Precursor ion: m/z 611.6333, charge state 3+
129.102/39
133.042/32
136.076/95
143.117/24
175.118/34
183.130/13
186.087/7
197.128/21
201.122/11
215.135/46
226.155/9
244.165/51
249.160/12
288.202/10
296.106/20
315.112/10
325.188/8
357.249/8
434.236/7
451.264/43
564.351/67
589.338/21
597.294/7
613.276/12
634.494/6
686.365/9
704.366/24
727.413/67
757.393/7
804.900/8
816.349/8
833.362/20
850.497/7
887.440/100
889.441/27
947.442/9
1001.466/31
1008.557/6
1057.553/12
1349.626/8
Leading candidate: IQGPC[Carbamidomethyl]GYGIC[Carbamidomethyl]YLYLR - 99%
Modified residues: carbamidomethylation on C5 and carbamidomethylation on C10; Elemental formula: C83H125N21O22S2; Order not shown by the fragments: I1-G6
Marked peaks:
129.102/39 unknown
133.042/32 Imm-C(cam)
136.076/95 Imm-Y
143.117/24 unknown
175.118/34 y1
183.130/13 unknown
186.087/7 QG internal
197.128/21 unknown
201.122/11 unknown
215.135/46 unknown
226.155/9 unknown
244.165/51 unknown
249.160/12 unknown
288.202/10 y2
296.106/20 unknown
315.112/10 GPC[Carbamidomethyl] internal
325.188/8 unknown
357.249/8 unknown
434.236/7 y3-NH3
451.264/43 y3
564.351/67 y4
589.338/21 unknown
597.294/7 unknown
613.276/12 b6
634.494/6 unknown
686.365/9 unknown
704.366/24 unknown
727.413/67 y5
757.393/7 unknown
804.900/8 unknown
816.349/8 b8-NH3
833.362/20 b8
850.497/7 unknown
887.440/100 y6
889.441/27 unknown
947.442/9 unknown
1001.466/31 unknown
1008.557/6 unknown
1057.553/12 y8
1349.626/8 unknown

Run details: The analysed material came from Musa AAB Group. The sample: material: fruit pulp; extract: phenol extraction, ammonium acetate precipitation, tryptic digest. Digestion was done with trypsin. Acquisition instrument: Q Exactive.